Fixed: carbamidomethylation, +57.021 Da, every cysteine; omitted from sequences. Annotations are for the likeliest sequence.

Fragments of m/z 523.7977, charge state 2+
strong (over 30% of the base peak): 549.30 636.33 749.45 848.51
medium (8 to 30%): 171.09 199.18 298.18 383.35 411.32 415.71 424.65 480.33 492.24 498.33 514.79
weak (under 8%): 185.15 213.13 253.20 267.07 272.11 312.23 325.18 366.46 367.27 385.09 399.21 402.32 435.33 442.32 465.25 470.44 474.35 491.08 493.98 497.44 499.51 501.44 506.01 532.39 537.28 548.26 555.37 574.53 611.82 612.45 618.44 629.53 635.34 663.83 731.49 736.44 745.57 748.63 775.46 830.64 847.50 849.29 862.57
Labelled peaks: 185.15 is y1, 272.11 is y2, 435.33 is y3, 492.24 is y4, 549.30 is y5, 636.33 is y6, 749.45 is y7, 848.51 is y8, 424.65 is y8++, 199.18 is b2, 298.18 is b3, 411.32 is b4, 498.33 is b5, 555.37 is b6, 612.45 is b7, 775.46 is b8, 618.44 is y6-H2O, 415.71 is y8-H2O++, 480.33 is b5-H2O, 171.09 is a2, 383.35 is a4, 470.44 is a5, 514.79 is prec-H2O++, 499.51 is b5 13C
Possible sequences:
#1 VVVLSGGYSR[+10.0083] [confident, 99%]
Elemental formula: C40[13C]6H77N9[15N]4O14
Monoisotopic mass: 1045.5796 Da
Precursor error: +1.2 ppm
Backbone bonds with an ion: 8 of 9
Neutral mass: 1045.581 Da

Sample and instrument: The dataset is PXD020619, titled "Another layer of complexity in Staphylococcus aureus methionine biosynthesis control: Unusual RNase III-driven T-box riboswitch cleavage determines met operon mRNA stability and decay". organism=Staphylococcus aureus subsp. aureus str. Newman. The protein sample was treated with trypsin for digestion. Dissociation method: CID. The fragment scans are low resolution (about ±0.5 m/z).